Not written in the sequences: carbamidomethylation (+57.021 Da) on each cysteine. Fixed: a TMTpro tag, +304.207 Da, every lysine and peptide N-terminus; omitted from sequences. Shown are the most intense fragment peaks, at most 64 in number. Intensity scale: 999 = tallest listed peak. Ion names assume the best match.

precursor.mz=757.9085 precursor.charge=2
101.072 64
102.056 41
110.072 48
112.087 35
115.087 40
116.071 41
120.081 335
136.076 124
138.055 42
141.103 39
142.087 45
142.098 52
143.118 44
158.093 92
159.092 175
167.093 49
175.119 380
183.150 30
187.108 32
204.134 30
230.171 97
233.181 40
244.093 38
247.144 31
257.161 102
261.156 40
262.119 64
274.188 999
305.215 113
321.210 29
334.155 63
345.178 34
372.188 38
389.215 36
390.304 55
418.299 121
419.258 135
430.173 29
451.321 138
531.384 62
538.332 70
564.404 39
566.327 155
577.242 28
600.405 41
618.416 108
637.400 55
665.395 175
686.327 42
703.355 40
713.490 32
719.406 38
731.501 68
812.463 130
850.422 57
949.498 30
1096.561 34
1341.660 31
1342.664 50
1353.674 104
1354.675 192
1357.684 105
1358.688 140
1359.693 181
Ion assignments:
m/z 175.12: y1
m/z 274.19: y2
m/z 389.22: y3
m/z 703.36: y5
m/z 850.42: y6
m/z 949.50: y7
m/z 1096.56: y8
m/z 419.26: b1
m/z 566.33: b2
m/z 665.40: b3
m/z 812.46: b4
m/z 158.09: y1-NH3
m/z 257.16: y2-NH3
m/z 372.19: y3-NH3
m/z 686.33: y5-NH3
m/z 538.33: a2
m/z 637.40: a3
m/z 244.09: int(QD)
m/z 247.14: int(FV)
m/z 334.16: int(FW)
m/z 430.17: int(WQD)
m/z 577.24: int(FWQD)
m/z 101.07: Q immonium
m/z 112.09: R-NH3 immonium
m/z 120.08: F immonium
m/z 159.09: W immonium
m/z 305.22: whole tag
Best hit: NFVFWQDVR
Assignment confidence: 0.99
Chemical formula: C66[13C]7H104N16[15N]2O17
Precursor error: +1.5 ppm
Matched intensity: 59%
Bonds covered: 7 of 8
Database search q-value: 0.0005
Source protein: Oxysterol-binding protein-related protein 3 (OSBPL3, Q9H4L5)
Location: 644-652
Species: Homo sapiens
Precursor neutral mass: 1513.802 Da
Stretches of unproven order: W5-Q6

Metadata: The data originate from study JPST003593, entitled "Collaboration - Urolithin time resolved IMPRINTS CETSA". The material is from Homo sapiens. The sample: strain: HEK293; material: cells; fraction: 18. Protease used: trypsin. Run on Q Exactive, fragmented with HCD.